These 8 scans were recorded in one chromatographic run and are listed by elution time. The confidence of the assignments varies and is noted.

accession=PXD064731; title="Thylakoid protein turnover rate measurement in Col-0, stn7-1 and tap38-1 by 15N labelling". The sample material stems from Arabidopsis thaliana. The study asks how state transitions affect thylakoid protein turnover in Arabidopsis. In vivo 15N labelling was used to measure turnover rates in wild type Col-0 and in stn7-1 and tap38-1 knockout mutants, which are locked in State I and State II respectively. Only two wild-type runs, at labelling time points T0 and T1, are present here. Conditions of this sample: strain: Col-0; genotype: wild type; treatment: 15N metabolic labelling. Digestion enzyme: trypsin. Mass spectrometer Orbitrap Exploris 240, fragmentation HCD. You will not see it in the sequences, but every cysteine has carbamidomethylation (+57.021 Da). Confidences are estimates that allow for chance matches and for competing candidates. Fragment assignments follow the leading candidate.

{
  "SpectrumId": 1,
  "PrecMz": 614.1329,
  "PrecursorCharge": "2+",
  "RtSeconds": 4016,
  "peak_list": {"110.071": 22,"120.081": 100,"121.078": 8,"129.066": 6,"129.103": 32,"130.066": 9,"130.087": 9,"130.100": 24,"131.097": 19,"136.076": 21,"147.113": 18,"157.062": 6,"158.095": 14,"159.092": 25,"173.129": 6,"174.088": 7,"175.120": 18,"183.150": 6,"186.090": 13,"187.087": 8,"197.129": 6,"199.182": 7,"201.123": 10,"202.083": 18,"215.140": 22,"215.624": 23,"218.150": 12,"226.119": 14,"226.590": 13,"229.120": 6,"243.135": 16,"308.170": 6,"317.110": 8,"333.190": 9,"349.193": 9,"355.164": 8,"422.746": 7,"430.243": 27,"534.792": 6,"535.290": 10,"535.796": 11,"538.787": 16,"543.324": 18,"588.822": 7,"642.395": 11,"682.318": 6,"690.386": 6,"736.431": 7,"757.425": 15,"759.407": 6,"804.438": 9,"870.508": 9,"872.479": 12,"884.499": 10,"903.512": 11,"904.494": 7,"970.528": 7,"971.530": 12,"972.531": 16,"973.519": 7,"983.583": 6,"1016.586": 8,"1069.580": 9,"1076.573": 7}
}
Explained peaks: no ion series assigned
Sequences that fit: unidentified

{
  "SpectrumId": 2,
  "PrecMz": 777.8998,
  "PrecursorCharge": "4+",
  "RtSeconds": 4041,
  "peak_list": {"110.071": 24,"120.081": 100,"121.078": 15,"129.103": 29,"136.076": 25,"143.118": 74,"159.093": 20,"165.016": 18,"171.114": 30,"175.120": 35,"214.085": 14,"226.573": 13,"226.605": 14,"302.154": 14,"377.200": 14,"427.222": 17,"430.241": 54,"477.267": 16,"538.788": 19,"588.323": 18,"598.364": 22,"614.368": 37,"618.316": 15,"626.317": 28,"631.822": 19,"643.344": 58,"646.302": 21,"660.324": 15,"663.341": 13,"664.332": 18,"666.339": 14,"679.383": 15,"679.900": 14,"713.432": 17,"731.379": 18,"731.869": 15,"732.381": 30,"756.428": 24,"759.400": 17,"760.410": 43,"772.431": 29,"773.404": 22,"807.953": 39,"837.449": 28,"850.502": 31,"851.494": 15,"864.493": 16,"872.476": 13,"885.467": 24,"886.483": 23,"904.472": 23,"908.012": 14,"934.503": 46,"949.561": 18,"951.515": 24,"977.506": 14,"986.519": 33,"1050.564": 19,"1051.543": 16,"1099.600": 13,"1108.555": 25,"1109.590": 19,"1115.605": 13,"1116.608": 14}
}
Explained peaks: 110.071 (imm(H)), 143.118 (a2), 171.114 (b2), 175.120 (y1), 626.317 (y5-NH3), 631.822 (b13-NH3++), 643.344 (y5), 756.428 (y6), 773.404 (p-H2O++++), 885.467 (y7), 986.519 (y8), 1099.600 (y9)
Sequences that fit:
1) GLSSDLQSGHVVVSAQVESELTELPLEER (0.90)
Bond coverage: 7 of 28

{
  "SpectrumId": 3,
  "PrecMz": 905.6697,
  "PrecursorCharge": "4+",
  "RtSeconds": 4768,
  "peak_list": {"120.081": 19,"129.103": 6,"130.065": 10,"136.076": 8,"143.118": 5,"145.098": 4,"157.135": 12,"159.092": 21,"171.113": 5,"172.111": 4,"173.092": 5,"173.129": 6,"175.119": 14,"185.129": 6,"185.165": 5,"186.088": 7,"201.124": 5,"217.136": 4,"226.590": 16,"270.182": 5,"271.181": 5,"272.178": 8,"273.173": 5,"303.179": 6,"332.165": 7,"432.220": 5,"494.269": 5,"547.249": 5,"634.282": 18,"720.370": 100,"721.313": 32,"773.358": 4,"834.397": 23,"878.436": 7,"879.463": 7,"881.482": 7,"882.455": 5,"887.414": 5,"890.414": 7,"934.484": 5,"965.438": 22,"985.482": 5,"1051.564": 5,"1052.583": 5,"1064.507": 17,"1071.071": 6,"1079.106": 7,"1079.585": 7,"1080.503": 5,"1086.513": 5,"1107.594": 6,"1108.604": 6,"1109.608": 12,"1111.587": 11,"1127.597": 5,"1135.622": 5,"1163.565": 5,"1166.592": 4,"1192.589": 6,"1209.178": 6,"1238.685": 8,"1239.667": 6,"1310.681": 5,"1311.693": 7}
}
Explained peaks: 120.081 (imm(F)), 157.135 (a2), 159.092 (imm(W)), 175.119 (y1), 185.129 (b2), 303.179 (y2), 332.165 (b3), 432.220 (y3), 547.249 (y4), 634.282 (y5), 721.313 (y6), 834.397 (y7), 890.414 (b15++), 965.438 (y8), 1064.507 (y9), 1163.565 (y10)
Sequences that fit:
1) AIM[Oxidation]SNEEFDNLKEELMWEGSSVVMLSSDEQR (0.85)
Bond coverage: 13 of 30

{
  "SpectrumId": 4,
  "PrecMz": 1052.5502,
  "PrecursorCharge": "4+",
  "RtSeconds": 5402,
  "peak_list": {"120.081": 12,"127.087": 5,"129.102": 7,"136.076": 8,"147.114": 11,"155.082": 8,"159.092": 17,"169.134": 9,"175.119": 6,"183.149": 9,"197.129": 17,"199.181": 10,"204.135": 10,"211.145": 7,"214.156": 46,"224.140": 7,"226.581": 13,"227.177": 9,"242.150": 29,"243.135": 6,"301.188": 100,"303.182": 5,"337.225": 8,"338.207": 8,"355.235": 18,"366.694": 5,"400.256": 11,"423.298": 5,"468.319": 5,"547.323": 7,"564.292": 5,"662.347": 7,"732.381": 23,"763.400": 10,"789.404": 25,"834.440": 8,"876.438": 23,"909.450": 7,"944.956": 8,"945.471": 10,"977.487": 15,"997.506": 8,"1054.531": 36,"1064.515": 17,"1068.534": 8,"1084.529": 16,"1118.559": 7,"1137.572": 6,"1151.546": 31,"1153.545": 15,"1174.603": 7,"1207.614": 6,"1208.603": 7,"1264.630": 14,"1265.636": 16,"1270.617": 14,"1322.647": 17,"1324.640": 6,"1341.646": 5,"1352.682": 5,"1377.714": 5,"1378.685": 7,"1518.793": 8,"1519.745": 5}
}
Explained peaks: 120.081 (imm(F)), 127.087 (internal GP-CO), 136.076 (imm(Y)), 155.082 (internal GP), 159.092 (imm(W)), 175.119 (y1), 183.149 (internal PI-CO), 199.181 (internal IL-CO), 211.145 (internal PI), 214.156 (a2), 224.140 (b2-H2O), 227.177 (internal IL), 242.150 (b2), 243.135 (internal IE), 303.182 (y3), 337.225 (b3-H2O), 338.207 (b3-NH3), 355.235 (b3), 366.694 (y7++), 468.319 (b4), 564.292 (y5), 732.381 (y7), 789.404 (y8), 876.438 (y9), 977.487 (y10), 1064.515 (y11), 1151.546 (y12), 1264.630 (y13), 1265.636 (y13 isotope), 1377.714 (y14)
Sequences that fit:
1) QILIEPIFAQWIQSAHGKTSYGFDVLLSSTSGPAFNAGR (0.90)
Bond coverage: 14 of 38

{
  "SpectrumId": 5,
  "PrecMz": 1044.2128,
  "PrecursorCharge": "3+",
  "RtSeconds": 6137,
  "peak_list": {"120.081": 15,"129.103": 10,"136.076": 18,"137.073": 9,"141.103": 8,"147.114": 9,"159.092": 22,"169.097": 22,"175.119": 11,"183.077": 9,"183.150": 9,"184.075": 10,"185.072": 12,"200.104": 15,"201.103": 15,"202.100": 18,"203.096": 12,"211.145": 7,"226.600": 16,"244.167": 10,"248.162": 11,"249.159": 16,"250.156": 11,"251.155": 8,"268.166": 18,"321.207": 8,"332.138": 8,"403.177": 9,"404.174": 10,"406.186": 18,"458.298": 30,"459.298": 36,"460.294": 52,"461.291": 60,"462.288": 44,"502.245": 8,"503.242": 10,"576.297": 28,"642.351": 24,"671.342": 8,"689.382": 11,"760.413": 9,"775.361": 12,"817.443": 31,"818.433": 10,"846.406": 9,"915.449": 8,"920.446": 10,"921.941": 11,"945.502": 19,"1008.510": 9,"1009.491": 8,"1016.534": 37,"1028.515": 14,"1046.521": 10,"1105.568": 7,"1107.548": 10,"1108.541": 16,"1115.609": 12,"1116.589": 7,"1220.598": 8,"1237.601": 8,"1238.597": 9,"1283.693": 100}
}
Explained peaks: 175.119 (y1), 268.166 (internal PAV), 406.186 (y3), 502.245 (y4-NH3), 576.297 (y5), 642.351 (y13++), 689.382 (y6), 760.413 (y7), 775.361 (b7), 817.443 (y8), 846.406 (b8), 945.502 (y9), 1016.534 (y10), 1028.515 (b10-H2O), 1046.521 (b10), 1115.609 (y11), 1283.693 (y13)
Sequences that fit:
1) LSMTENVASILSLDEMLPAVAQGAIGIACR (0.90)
Bond coverage: 13 of 29

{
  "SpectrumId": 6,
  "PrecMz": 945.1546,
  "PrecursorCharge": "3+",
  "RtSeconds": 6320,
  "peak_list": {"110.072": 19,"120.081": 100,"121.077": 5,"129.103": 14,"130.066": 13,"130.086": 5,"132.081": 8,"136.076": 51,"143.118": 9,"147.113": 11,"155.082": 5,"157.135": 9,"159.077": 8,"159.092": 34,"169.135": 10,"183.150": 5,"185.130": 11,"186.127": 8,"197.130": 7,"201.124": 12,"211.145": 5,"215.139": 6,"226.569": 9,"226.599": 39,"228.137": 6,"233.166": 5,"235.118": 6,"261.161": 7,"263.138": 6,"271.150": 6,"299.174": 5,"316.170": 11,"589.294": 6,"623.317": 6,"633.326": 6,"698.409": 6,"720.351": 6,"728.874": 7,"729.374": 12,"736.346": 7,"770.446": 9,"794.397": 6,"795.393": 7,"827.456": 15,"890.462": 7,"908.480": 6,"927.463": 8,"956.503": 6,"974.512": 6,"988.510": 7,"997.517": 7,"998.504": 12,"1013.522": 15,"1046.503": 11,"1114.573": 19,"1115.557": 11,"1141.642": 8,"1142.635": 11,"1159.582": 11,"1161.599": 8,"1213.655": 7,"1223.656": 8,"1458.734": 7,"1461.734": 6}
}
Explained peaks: 120.081 (imm(F)), 129.103 (y1-H2O), 130.086 (y1-NH3), 136.076 (imm(Y)), 147.113 (y1), 157.135 (a2), 185.130 (b2), 201.124 (y2-NH3), 299.174 (internal NLA), 316.170 (b3), 770.446 (y7), 794.397 (b7), 827.456 (y8), 956.503 (y9), 1013.522 (y10), 1114.573 (y11), 1213.655 (y12)
Sequences that fit:
1) LAMFAM[Oxidation]LGFFIQAYVTGEGPVENLAK (0.85)
Bond coverage: 10 of 25

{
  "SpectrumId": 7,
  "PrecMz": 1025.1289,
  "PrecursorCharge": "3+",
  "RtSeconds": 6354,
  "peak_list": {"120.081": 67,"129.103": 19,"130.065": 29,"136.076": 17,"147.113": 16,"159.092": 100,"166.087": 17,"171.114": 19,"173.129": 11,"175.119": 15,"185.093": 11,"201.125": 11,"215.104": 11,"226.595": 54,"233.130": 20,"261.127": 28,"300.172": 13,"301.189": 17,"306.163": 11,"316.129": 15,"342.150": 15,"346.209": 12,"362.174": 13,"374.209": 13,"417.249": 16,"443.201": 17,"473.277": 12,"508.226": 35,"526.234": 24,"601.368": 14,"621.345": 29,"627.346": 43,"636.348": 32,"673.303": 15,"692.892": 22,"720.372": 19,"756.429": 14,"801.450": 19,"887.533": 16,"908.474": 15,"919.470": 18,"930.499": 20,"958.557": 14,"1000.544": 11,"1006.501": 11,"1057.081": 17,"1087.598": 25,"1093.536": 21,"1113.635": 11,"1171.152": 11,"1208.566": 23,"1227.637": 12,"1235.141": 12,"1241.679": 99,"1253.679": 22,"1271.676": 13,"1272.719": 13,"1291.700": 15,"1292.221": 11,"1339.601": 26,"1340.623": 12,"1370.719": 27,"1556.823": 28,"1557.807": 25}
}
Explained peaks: 120.081 (imm(F)), 159.092 (imm(W)), 175.119 (y1), 306.163 (y2), 342.150 (b3), 443.201 (b4), 526.234 (b5-H2O), 673.303 (b6-H2O), 720.372 (y6), 919.470 (y8), 1006.501 (y9), 1093.536 (y10), 1208.566 (y11), 1339.601 (y12)
Sequences that fit:
1) [Gln->pyro-Glu]-QMVTTFGMSDIGPWSLMDSSAQSDVIMR (0.90)
Bond coverage: 10 of 27

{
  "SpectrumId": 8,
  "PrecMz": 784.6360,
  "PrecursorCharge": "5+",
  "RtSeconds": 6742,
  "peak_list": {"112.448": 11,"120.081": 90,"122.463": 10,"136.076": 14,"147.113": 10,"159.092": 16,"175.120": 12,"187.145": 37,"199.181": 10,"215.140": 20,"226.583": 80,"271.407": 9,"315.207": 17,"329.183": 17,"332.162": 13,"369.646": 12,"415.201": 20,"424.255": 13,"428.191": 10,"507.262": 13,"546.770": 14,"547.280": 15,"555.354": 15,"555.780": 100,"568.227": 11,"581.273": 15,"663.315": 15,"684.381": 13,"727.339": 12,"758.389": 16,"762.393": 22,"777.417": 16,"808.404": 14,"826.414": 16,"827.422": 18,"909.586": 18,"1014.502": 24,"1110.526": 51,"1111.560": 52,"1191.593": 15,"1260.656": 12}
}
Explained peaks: 120.081 (imm(F)), 136.076 (imm(Y)), 147.113 (y1), 187.145 (a2), 215.140 (b2), 315.207 (y3), 329.183 (b3), 332.162 (internal PYA), 424.255 (b4-H2O), 507.262 (y13++), 546.770 (y14-H2O++), 547.280 (y14-NH3++), 555.354 (b5), 555.780 (y14++), 758.389 (y10), 909.586 (b9), 1191.593 (y15-H2O)
Sequences that fit:
1) TLNLLLLGALSLPTGYMLVPYATFFVPPGTGGGGGGTPAK (0.60)